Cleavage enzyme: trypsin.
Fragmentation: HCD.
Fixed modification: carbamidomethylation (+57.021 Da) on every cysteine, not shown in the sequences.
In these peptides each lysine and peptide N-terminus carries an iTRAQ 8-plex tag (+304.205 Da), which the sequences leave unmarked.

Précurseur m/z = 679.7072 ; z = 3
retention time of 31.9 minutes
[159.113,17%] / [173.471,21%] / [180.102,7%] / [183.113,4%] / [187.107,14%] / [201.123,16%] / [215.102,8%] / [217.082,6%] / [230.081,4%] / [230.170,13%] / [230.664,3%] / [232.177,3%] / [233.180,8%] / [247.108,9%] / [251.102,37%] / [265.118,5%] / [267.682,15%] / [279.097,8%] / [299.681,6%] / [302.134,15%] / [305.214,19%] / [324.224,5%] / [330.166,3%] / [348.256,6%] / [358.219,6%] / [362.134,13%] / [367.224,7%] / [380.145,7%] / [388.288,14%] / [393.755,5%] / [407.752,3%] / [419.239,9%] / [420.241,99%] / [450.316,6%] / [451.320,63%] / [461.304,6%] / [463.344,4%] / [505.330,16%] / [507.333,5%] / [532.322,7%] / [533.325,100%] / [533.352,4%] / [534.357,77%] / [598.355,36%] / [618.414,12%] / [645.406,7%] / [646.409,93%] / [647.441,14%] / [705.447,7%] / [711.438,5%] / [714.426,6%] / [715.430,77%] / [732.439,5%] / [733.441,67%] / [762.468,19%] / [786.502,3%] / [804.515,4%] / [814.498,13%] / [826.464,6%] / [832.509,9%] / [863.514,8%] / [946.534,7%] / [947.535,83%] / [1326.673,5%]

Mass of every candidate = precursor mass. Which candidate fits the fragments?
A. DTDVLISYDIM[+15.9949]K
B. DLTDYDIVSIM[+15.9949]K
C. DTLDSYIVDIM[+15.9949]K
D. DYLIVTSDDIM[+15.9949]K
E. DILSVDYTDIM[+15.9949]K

DILSVDYTDIM[+15.9949]K, labeled E.

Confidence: 99%
Peak assignments:
451.320 → y1 +K
598.355 → y2 +M[+15.9949]
299.681 → y2 2+
711.438 → y3 +I
826.464 → y4 +D
420.241 → b1 +D
533.325 → b2 +I
646.409 → b3 +L
733.441 → b4 +S
832.509 → b5 +V
947.535 → b6 +D
1326.673 → b9 +YTD
534.357 → y2-CH4SO
267.682 → y2-CH4SO 2+
647.441 → y3-CH4SO
762.468 → y4-CH4SO
863.514 → y5-CH4SO
715.430 → b4-H2O
814.498 → b5-H2O
505.330 → a2
618.414 → a3
705.447 → a4
804.515 → a5
159.113 → internal SV-CO
183.113 → internal LS-H2O
187.107 → internal SV
201.123 → internal LS
215.102 → internal VD
217.082 → internal TD
247.108 → internal YT-H2O
251.102 → internal DY-CO
265.118 → internal YT
279.097 → internal DY
302.134 → internal SVD
330.166 → internal TDI
362.134 → internal DYT-H2O
380.145 → internal DYT
305.214 → whole tag